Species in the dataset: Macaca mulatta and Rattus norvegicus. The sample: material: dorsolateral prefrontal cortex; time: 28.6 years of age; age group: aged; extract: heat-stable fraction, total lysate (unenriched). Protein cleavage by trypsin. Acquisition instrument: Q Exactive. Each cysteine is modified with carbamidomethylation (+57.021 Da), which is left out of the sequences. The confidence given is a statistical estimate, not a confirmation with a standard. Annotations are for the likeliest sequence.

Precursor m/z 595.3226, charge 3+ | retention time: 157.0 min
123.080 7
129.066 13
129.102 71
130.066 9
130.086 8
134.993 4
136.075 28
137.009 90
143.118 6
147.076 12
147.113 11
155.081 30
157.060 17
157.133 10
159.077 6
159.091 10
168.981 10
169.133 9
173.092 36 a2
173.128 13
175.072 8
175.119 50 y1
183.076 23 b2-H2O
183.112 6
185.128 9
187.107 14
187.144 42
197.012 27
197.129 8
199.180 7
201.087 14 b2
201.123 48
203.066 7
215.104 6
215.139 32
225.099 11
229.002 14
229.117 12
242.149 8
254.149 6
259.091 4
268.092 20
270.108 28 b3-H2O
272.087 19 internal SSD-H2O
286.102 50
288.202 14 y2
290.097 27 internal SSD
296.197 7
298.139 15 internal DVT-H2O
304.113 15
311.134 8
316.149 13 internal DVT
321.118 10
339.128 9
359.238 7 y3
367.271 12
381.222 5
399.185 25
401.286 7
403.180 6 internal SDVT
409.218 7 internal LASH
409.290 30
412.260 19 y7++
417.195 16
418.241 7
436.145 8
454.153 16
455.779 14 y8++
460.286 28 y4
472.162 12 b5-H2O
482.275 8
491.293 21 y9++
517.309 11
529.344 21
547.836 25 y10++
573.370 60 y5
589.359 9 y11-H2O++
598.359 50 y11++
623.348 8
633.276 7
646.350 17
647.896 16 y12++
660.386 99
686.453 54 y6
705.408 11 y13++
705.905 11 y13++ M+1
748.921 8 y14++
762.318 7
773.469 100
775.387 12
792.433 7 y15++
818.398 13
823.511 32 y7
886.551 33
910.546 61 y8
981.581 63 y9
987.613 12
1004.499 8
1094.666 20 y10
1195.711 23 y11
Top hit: EASSDVTLASHILTALR (99%)
Explained intensity: 39% | Backbone bonds with an ion: 15 of 16 | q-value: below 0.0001 | Precursor neutral mass: 1782.946 Da | Residues whose order the peaks leave open: E1-A2